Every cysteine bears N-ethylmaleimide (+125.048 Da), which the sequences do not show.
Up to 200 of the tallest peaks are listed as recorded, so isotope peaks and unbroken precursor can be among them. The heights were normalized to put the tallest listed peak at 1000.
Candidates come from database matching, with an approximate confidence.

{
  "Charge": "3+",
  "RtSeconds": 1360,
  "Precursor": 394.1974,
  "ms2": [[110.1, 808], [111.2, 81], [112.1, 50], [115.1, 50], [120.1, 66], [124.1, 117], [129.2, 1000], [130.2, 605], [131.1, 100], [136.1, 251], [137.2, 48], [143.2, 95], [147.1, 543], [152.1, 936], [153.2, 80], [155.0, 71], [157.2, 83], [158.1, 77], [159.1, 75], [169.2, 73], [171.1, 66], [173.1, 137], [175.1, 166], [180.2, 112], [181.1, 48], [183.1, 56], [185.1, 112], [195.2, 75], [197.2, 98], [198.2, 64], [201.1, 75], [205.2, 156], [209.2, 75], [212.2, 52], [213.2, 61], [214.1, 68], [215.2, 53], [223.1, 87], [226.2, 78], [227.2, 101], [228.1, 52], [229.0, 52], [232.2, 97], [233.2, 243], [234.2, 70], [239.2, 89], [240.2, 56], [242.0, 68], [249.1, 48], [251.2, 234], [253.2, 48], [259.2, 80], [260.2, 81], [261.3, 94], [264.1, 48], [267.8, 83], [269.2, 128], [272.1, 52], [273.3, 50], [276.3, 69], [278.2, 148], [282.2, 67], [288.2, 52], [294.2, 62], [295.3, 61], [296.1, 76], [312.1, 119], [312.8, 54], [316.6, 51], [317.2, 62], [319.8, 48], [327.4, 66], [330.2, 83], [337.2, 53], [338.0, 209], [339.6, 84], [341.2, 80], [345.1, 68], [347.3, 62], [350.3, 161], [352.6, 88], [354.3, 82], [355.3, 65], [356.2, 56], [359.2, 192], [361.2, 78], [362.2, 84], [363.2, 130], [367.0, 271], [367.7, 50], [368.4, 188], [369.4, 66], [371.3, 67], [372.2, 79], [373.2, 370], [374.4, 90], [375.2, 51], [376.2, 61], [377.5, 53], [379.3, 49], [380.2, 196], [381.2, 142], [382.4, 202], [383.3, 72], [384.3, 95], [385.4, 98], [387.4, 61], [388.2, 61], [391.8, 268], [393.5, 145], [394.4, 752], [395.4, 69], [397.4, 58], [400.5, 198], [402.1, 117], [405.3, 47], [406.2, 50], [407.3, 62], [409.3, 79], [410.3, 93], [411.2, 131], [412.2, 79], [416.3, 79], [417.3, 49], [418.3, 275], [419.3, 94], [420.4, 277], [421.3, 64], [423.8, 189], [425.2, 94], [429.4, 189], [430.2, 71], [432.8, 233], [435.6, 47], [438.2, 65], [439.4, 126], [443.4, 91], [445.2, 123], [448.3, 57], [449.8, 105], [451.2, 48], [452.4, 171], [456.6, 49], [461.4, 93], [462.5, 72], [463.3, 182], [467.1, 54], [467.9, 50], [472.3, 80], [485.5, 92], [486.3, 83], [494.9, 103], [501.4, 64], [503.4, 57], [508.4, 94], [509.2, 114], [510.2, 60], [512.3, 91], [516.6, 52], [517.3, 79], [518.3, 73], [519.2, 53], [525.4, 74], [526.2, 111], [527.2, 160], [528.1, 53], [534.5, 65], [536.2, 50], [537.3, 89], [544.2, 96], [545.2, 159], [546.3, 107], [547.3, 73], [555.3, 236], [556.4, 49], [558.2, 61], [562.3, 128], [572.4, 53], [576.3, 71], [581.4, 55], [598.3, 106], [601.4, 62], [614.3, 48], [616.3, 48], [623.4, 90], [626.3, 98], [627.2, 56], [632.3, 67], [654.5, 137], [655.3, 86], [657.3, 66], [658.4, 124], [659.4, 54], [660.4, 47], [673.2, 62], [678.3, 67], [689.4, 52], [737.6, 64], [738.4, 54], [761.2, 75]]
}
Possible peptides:
* [+42.0106]-HAEM[+15.9949]VHTGLK (strong, 85%)
Modified residues: acetylation on the N-terminus and oxidation on M4
Monoisotopic mass: 1179.5706 Da
Precursor mass error: -0.2 ppm
Intensity explained: 27%
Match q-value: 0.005
Precursor neutral mass: 1179.570 Da
Order taken from the database: none
Annotation: 129.2 = y1-H2O; 152.1 = a1; 110.1 = imm. H; 147.1 = y1; 373.2 = b6-H2O++; 418.3 = y4; 233.2 = b2-H2O; 251.2 = b2; 432.8 = b7++; 380.2 = b3; 527.2 = b4; 278.2 = y5++; 654.5 = y6; 180.2 = b1; 626.3 = b5; 419.3 = y4 isotope; 461.4 = b8++; 223.1 = a2; 362.2 = b3-H2O; 260.2 = y2; 317.2 = y3; 528.1 = b4 isotope

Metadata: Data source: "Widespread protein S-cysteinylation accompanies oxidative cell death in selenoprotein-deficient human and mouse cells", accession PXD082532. Organisms in this study: Homo sapiens and Mus musculus. Recorded for this sample: extract: in-gel tryptic digest. Proteolysis: trypsin. The mass spectrometer used was Orbitrap Fusion Lumos, with HCD as the fragmentation method. MS2 resolution: low (0.5 m/z tolerance).